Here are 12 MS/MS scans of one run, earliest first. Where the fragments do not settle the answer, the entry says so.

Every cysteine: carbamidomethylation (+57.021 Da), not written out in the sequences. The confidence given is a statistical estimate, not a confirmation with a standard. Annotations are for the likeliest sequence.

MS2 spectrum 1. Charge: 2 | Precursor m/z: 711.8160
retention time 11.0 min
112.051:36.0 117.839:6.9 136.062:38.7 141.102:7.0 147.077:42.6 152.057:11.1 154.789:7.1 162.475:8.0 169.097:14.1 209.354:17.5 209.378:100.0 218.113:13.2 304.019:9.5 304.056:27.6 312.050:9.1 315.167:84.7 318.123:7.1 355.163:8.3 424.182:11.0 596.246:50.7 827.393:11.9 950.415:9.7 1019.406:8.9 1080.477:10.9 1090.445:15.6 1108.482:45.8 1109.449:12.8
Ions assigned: 147.077 y1, 218.113 y2, 315.167 y3, 827.393 y9, 596.246 b7, 1108.482 b13, 1090.445 b13-H2O, 1080.477 a13, 141.102 int AP-CO, 169.097 int AP, 355.163 int APGE
Best match: HGSDAGAPGEASAPAQ (prob. 90%)
Monoisotopic mass: 1421.6171 Da
Error: +0.2 ppm
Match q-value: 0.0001

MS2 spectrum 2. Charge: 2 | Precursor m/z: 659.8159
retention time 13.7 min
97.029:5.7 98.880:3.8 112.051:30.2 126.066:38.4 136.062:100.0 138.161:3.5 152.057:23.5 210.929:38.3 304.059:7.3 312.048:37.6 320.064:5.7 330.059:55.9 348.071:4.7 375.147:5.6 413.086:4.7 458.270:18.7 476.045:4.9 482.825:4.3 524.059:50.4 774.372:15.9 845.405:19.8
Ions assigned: 458.270 y4, 774.372 y8, 845.405 y9, 375.147 b4
Best match: SSEAVAGGSDPSVR (prob. 90%)
Monoisotopic mass: 1317.6161 Da
Error: +0.9 ppm
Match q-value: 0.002

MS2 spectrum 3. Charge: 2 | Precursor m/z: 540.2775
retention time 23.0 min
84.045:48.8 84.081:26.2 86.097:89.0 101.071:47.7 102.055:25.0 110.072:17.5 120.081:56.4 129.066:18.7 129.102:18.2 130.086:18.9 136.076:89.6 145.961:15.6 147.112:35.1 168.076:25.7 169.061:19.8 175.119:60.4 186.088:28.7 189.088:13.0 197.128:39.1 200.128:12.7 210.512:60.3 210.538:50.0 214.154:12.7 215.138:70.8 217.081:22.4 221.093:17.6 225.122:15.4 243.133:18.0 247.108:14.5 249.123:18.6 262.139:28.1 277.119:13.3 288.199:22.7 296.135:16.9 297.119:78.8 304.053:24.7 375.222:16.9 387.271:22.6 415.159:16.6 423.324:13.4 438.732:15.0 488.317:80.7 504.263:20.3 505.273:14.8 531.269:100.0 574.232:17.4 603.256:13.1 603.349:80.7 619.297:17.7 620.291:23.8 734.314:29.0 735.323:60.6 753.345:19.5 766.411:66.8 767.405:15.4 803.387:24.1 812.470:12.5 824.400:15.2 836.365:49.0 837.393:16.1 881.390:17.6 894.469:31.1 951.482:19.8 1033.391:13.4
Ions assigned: 175.119 y1, 288.199 y2, 387.271 y3, 488.317 y4, 603.349 y5, 766.411 y6, 894.469 y7, 951.482 y8, 186.088 b2, 438.732 y7-H2O++, 168.076 b2-H2O, 169.061 b2-NH3, 296.135 b3-H2O, 297.119 b3-NH3, 574.232 b5-H2O, 101.071 a1, 531.269 parent-H2O++, 189.088 int DT-CO, 217.081 int DT, 84.045 Q-NH3 immonium, 86.097 L/I immonium, 136.076 Y immonium
Best match: QGQYDTVIR (prob. 99%)
Monoisotopic mass: 1078.5407 Da
Error: -0.3 ppm
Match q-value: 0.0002

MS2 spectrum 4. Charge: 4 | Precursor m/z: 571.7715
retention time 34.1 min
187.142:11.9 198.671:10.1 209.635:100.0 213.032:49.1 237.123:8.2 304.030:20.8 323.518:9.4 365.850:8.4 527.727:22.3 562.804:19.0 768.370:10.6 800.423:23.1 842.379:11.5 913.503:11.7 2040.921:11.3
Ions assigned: 842.379 y7, 527.727 y9++, 768.370 b6
Best match: LPQHYELVYSPDSQEGHER (prob. 60%); anything else (prob. 40%)

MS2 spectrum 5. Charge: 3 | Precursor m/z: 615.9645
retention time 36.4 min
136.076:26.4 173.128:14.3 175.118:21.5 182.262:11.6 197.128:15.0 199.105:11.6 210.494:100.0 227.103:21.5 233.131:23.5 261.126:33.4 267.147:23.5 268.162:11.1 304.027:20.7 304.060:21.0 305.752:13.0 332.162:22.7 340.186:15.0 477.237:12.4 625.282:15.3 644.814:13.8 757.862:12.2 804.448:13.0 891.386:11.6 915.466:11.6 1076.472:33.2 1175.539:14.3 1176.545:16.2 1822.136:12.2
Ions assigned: 175.118 y1, 891.386 y7, 1076.472 y9, 1175.539 y10, 644.814 y11++, 757.862 y13++, 261.126 b2, 332.162 b3, 197.128 b2-CH4SO, 268.162 b3-CH4SO, 233.131 a2, 340.186 int PEI, 136.076 Y immonium, 1176.545 y10 13C
Best match: M[Oxidation]LAPEIVGQEHYDTAR (prob. 99%)
Monoisotopic mass: 1844.8727 Da
Error: -0.6 ppm
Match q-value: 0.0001

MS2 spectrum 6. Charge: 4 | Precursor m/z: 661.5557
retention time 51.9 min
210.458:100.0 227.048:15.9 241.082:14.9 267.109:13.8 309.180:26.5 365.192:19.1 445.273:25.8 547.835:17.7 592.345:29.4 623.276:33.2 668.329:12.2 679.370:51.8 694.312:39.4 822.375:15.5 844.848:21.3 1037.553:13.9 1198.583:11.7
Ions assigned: 445.273 y4, 592.345 y5, 679.370 y6, 1198.583 y10, 668.329 y11++, 365.192 b3, 623.276 b5, 694.312 b6, 822.375 b7, 844.848 b14++, 267.109 int HE
Best match: NLHEEAQEEDIHENFESFGQIK (prob. 90%)
Monoisotopic mass: 2642.1885 Da
Error: +2.0 ppm
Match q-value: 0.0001

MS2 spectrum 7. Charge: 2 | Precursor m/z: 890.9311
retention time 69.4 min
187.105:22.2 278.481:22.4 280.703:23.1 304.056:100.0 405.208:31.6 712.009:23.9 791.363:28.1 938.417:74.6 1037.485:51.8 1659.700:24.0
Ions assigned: 405.208 y5, 791.363 y9, 938.417 y10, 1037.485 y11, 187.105 y2-NH3
Best match: ELTAESLVFDDGVGGSGK (prob. 60%); anything else (prob. 40%)

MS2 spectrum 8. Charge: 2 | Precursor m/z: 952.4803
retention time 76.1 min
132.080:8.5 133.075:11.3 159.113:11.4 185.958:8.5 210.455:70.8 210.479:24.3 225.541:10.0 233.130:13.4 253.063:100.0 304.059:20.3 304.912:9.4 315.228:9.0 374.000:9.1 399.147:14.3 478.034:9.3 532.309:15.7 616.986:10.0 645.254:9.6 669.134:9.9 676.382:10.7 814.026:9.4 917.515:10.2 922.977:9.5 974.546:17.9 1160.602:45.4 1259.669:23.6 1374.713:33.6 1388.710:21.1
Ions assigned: 676.382 y6, 917.515 y8, 974.546 y9, 1160.602 y11, 1259.669 y12, 1388.710 y13, 399.147 b4-H2O
Best match: DDVSVEVGEGQLFISGPR (prob. 90%)
Monoisotopic mass: 1902.9323 Da
Error: +7.2 ppm
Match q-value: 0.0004

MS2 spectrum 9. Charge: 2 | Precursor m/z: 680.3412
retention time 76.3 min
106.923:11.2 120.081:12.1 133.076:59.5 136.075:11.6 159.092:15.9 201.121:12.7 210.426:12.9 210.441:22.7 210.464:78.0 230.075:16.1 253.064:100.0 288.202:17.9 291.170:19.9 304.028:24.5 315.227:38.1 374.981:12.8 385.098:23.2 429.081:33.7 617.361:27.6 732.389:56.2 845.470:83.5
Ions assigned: 288.202 y2, 617.361 y5, 732.389 y6, 845.470 y7, 230.075 b2, 385.098 b4-NH3
Best match: DNDGLLDLSEIR (prob. 90%)
Monoisotopic mass: 1358.6678 Da
Error: +0.1 ppm
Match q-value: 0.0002

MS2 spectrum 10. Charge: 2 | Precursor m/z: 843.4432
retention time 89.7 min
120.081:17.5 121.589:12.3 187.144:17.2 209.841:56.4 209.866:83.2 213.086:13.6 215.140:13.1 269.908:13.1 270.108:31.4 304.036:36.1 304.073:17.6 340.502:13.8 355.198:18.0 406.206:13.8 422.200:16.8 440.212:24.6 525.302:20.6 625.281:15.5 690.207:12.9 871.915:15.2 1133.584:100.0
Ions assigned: 625.281 y5, 1133.584 y10, 440.212 b5, 422.200 b5-H2O, 270.108 int GPD
Best match: LGPDGLPNLLAAYEDK (prob. 60%); anything else (prob. 40%)

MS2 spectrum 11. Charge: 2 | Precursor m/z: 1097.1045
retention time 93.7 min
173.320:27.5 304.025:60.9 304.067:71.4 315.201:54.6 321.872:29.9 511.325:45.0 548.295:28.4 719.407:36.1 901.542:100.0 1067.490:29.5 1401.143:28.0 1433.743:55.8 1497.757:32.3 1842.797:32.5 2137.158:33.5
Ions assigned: 315.201 y3, 511.325 y5, 901.542 y9, 1433.743 y15, 548.295 b4
Best match: LTFWLVGGTDTTPPPVPVPAK (prob. 90%)
Monoisotopic mass: 2192.1881 Da
Error: +2.9 ppm
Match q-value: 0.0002

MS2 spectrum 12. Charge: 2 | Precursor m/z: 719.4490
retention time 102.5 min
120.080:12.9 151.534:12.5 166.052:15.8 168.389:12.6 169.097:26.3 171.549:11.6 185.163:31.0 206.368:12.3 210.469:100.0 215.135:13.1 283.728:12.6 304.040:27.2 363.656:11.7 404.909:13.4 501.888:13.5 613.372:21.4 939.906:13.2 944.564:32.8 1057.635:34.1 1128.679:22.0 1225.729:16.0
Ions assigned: 944.564 y8, 1057.635 y9, 1128.679 y10, 1225.729 y11, 613.372 y11++, 185.163 a2
Best match: IVPALSLELLLEK (prob. 90%)
Monoisotopic mass: 1436.8854 Da
Error: -1.4 ppm
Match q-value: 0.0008

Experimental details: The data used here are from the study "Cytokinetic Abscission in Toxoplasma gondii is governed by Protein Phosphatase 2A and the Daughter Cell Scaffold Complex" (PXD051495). Biological source: Toxoplasma gondii. The proteins had been digested by trypsin. Instrument used: Q Exactive HF.